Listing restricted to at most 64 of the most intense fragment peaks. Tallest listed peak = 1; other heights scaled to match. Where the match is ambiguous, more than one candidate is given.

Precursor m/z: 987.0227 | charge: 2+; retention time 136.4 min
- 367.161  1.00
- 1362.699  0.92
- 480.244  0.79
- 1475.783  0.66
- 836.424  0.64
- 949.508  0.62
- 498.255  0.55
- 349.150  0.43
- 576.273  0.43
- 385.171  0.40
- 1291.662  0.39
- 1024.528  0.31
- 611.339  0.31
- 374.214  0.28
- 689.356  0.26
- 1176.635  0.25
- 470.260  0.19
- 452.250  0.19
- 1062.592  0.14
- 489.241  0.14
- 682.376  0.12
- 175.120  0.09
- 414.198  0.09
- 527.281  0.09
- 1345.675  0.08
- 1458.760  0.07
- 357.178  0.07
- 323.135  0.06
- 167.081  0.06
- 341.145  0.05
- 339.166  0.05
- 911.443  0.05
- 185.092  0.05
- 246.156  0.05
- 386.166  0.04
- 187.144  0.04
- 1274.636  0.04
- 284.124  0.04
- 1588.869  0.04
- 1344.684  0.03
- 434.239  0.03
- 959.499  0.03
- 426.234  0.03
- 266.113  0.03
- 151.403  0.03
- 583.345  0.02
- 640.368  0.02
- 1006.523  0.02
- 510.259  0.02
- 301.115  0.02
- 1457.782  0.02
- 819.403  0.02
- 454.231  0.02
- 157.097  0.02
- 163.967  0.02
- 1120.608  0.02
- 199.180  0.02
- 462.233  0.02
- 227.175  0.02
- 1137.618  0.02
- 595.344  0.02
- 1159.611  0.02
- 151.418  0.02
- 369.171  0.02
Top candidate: (-17.03)-QATTIIADNIIFLSDQAR [99%]
PTMs: cyclisation to pyroglutamate on the N-terminus
Calculated monoisotopic mass: 1972.0266 Da
Bond coverage: 15 of 17
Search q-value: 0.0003
From protein: Single-stranded DNA-binding protein, mitochondrial (Ssbp1, P28042)
Residues the ladder does not order: Q1-T3
Fragment ions:
- 367.161  1.00 (b4-H2O)
- 1362.699  0.92 (y12)
- 480.244  0.79 (b5-H2O)
- 1475.783  0.66 (y13)
- 836.424  0.64 (y7)
- 949.508  0.62 (y8)
- 498.255  0.55 (b5)
- 349.150  0.43 (unknown)
- 576.273  0.43 (y5)
- 385.171  0.40 (b4)
- 1291.662  0.39 (y11)
- 1024.528  0.31 (b10)
- 611.339  0.31 (b6)
- 374.214  0.28 (y3)
- 689.356  0.26 (y6)
- 1176.635  0.25 (y10)
- 470.260  0.19 (a5)
- 452.250  0.19 (unknown)
- 1062.592  0.14 (y9)
- 489.241  0.14 (y4)
- 682.376  0.12 (b7)
- 175.120  0.09 (y1)
- 414.198  0.09 (internal-IADN)
- 527.281  0.09 (unknown)
- 1345.675  0.08 (y12-NH3)
- 1458.760  0.07 (y13-NH3)
- 357.178  0.07 (a4)
- 323.135  0.06 (unknown)
- 167.081  0.06 (unknown)
- 341.145  0.05 (unknown)
- 339.166  0.05 (unknown)
- 911.443  0.05 (b9)
- 185.092  0.05 (unknown)
- 246.156  0.05 (y2)
- 386.166  0.04 (unknown)
- 187.144  0.04 (unknown)
- 1274.636  0.04 (y11-NH3)
- 284.124  0.04 (b3)
- 1588.869  0.04 (y14)
- 1344.684  0.03 (y12-H2O)
- 434.239  0.03 (unknown)
- 959.499  0.03 (unknown)
- 426.234  0.03 (unknown)
- 266.113  0.03 (b3-H2O)
- 151.403  0.03 (unknown)
- 583.345  0.02 (a6)
- 640.368  0.02 (unknown)
- 1006.523  0.02 (b10-H2O)
- 510.259  0.02 (unknown)
- 301.115  0.02 (internal-ADN)
- 1457.782  0.02 (y13-H2O)
- 819.403  0.02 (y7-NH3)
- 454.231  0.02 (unknown)
- 157.097  0.02 (unknown)
- 163.967  0.02 (unknown)
- 1120.608  0.02 (unknown)
- 199.180  0.02 (internal-II-CO)
- 462.233  0.02 (unknown)
- 227.175  0.02 (internal-II)
- 1137.618  0.02 (b11)
- 595.344  0.02 (unknown)
- 1159.611  0.02 (y10-NH3)
- 151.418  0.02 (unknown)
- 369.171  0.02 (unknown)

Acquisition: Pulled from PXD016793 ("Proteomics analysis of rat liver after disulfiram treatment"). Biological source: Rattus norvegicus. Recorded for this sample: strain: Sprague-Dawley; material: liver; treatment: disulfiram; dose: 100 mg/kg body weight; medium: standard diet; time: 12 weeks. Protease used: trypsin. Which instrument and fragmentation? Q Exactive and HCD.